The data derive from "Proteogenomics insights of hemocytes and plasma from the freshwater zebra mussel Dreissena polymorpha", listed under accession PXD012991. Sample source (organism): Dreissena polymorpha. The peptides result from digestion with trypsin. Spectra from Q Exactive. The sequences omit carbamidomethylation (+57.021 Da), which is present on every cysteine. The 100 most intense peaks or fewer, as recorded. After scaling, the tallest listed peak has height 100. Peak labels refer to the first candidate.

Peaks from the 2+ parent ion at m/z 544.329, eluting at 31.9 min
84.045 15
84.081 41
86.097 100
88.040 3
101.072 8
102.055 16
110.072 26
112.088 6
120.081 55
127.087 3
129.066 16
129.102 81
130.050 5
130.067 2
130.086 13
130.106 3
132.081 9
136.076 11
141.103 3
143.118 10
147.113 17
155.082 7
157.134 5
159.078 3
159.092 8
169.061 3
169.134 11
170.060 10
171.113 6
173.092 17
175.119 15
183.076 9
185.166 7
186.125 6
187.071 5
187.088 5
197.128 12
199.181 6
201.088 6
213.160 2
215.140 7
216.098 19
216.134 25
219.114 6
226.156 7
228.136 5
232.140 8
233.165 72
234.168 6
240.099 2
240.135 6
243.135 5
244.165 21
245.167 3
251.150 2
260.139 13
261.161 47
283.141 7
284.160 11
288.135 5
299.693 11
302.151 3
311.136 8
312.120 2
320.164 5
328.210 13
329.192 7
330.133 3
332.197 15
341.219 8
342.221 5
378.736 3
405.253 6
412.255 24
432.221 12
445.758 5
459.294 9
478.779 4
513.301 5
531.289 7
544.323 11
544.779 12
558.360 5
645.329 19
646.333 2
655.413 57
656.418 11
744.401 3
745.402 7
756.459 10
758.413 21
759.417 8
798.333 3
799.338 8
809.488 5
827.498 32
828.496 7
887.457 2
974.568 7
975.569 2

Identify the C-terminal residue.
The residue is lysine (K).

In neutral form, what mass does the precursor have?
1086.643 Da, the result of (m/z minus 1.00728) times 2.

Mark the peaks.
147.113 → y1 +K
244.165 → y2 +P
459.294 → y4 +SK
558.360 → y5 +V
655.413 → y6 +P
328.210 → y6 2+
756.459 → y7 +T
378.736 → y7 2+
827.498 → y8 +A
974.568 → y9 +F
261.161 → b2 +LF
332.197 → b3 +A
129.102 → y1-H2O
130.086 → y1-NH3
226.156 → y2-H2O
809.488 → y8-H2O
405.253 → y8-H2O 2+
478.779 → y9-H2O 2+
233.165 → a2
155.082 → internal AT-H2O
169.134 → internal PV-CO
173.092 → internal AT
197.128 → internal PV
216.134 → internal SK
219.114 → internal FA
284.160 → internal PVS
412.255 → internal PVSK
84.081 → immonium K-NH3
86.097 → immonium L/I
120.081 → immonium F
234.168 → a2 iso1
245.167 → y2 iso1
656.418 → y6 iso1
828.496 → y8 iso1
975.569 → y9 iso1

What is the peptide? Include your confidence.
LFATPVSKPK
Certainty: very high, 99%
Not ruled out: none in contention

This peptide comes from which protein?
FHA domain-containing protein (DPMN_065973, A0A9D3YWY0), residues 1182 to 1191.